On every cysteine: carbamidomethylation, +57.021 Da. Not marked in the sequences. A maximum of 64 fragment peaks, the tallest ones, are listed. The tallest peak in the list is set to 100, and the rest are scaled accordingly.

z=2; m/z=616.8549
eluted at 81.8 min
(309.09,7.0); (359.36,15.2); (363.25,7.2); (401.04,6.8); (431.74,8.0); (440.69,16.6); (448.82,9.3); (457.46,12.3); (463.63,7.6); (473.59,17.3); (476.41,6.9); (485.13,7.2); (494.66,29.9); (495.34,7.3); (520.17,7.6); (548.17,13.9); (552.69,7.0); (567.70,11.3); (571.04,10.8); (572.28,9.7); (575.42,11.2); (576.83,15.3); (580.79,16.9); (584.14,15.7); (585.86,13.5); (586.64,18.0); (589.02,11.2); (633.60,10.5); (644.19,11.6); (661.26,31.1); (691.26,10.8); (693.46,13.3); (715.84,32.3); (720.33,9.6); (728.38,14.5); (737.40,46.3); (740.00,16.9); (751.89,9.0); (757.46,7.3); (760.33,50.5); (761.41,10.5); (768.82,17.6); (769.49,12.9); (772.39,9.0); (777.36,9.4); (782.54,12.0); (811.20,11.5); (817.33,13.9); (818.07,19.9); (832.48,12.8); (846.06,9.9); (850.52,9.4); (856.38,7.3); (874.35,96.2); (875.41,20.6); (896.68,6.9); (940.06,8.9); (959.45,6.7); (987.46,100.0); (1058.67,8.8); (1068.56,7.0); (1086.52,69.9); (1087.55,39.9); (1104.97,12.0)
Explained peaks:
| m/z | ion |
|---|---|
| 572.28 | y(5) |
| 832.48 | y(7) +FL |
| 401.04 | b(3) +(+27.99)-TDR |
| 548.17 | b(4) +F |
| 661.26 | b(5) +L |
| 760.33 | b(6) +V |
| 874.35 | b(7) +N |
| 987.46 | b(8) +L |
| 1086.52 | b(9) +V |
| 644.19 | b(5)-NH3 |
| 856.38 | b(7)-H2O |
| 1068.56 | b(9)-H2O |
| 520.17 | a(4) |
| 959.45 | a(8) |
| 761.41 | b(6) 13C |
| 875.41 | b(7) 13C |
| 1087.55 | b(9) 13C |
First choice: (+27.99)-TDRFLVNLVK (0.80); else T(+27.99)DRFLVNLVK (0.05)
Source protein: Afamin (AFM, P43652)
Residues: 547-556
Species: Homo sapiens

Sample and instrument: Organism(s): Homo sapiens. Sample conditions: material: blood plasma, immunodepleted of 14 abundant proteins. The proteins had been digested by trypsin. The peptide ions were fragmented by CID; the mass spectrometer was LTQ Orbitrap Elite. Fragment tolerance: 0.5 m/z.